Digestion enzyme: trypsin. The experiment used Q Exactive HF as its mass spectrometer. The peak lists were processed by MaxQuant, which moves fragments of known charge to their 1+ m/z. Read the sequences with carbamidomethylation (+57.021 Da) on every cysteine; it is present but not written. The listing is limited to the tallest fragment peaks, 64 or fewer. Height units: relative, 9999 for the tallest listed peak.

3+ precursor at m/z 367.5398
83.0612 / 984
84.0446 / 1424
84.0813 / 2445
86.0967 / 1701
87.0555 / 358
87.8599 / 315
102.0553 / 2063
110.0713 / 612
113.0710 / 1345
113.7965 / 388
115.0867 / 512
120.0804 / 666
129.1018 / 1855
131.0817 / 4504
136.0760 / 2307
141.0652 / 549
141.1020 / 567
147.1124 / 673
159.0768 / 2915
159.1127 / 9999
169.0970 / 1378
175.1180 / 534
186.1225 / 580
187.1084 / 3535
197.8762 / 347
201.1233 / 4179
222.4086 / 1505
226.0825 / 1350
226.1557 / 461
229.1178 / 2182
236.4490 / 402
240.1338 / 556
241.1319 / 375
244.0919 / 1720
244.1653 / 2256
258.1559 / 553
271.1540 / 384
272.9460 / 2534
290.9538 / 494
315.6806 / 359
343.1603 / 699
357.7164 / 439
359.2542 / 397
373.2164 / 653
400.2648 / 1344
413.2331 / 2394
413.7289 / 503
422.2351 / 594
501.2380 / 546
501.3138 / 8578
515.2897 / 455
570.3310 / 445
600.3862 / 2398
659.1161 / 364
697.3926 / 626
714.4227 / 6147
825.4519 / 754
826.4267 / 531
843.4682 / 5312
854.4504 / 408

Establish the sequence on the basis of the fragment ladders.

For the precursor at m/z 367.5398 in charge state 3+, the neutral mass is 1099.598 Da.

y series from the C-terminal end, starting value H2O + H+ (19.018):
y1 147.1124: +128.0946 = K
y2 244.1653: +97.0529 = P
y3 400.2648: +156.0995 = R
y4 501.3138: +101.0490 = T
y5 600.3862: +99.0724 = V
y6 714.4227: +114.0365 = N
y7 843.4682: +129.0455 = E
From the final y ion to the full peptide (MH+): 257.14 = possibly E + K, or R + T

Starting from a proton (1.007), the b series reads from the N-terminus:
b2 159.0768: +158.0695 = possibly A + S, or G + T
b? 501.2380: +342.1612 = possibly R + W

The complement of y 843.4682 lies 99.07 from b 159.0768: V

Reading, N- to C-terminus: <158.0695>VENVTRPK (unresolved stretches are given as masses).

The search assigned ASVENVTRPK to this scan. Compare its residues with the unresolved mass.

- AS: calculated 158.069, observed 158.0695
Peptide mass: 1099.599 Da (calculated).

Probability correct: 99%
Matched peaks: immonium E-18 at 84.04, immonium K-17 at 84.08, immonium N at 87.06, immonium E at 102.06, y1-18 at 129.10, a2 at 131.08, b2-18 at 141.07, y1 at 147.11, b2 at 159.08, SV-28 internal at 159.11, SV-18 internal at 169.10, SV internal at 187.11, VT internal at 201.12, EN-18 internal at 226.08, y2-18 at 226.16, VE internal at 229.12, b3-18 at 240.13, EN internal at 244.09, y2 at 244.17, TR internal at 258.16, VEN internal at 343.16, y6^2 at 357.72, y3 at 400.26, y7-18^2 at 413.23, y7-17^2 at 413.73, y7^2 at 422.24, b5 at 501.24, y4 at 501.31, y9^2 at 515.29, y5 at 600.39, y6-17 at 697.39, y6 at 714.42, y7-18 at 825.45, y7-17 at 826.43, y7 at 843.47